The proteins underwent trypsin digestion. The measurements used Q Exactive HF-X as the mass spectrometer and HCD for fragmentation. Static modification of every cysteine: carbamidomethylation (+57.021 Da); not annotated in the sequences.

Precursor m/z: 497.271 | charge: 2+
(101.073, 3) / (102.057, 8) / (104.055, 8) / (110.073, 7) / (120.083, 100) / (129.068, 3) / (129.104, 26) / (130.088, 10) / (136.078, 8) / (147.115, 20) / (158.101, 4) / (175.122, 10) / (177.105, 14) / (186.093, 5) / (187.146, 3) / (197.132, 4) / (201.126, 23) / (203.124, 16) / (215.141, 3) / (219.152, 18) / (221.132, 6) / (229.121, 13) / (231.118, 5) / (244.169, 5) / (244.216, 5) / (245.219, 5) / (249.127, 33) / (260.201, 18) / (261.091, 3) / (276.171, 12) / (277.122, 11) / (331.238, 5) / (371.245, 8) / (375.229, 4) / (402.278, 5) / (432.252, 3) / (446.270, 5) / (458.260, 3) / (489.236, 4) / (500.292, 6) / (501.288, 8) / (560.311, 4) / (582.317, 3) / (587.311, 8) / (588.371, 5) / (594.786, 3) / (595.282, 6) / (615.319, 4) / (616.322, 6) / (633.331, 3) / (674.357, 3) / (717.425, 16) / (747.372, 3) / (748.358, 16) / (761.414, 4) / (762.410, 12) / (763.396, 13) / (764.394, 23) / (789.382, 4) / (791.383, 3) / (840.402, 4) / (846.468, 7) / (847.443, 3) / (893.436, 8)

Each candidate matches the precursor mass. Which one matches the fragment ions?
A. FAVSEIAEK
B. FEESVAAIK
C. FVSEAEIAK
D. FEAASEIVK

B
Match counts for b and y ions: 2 for A, 7 for B, 3 for C and 5 for D.

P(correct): 0.90
Interpreted peaks: 102.057 (Imm-E) | 120.083 (Imm-F) | 129.104 (y1-H2O) | 130.088 (y1-NH3) | 147.115 (y1) | 249.127 (a2) | 260.201 (y2) | 277.122 (b2) | 331.238 (y3) | 402.278 (y4) | 717.425 (y7) | 846.468 (y8)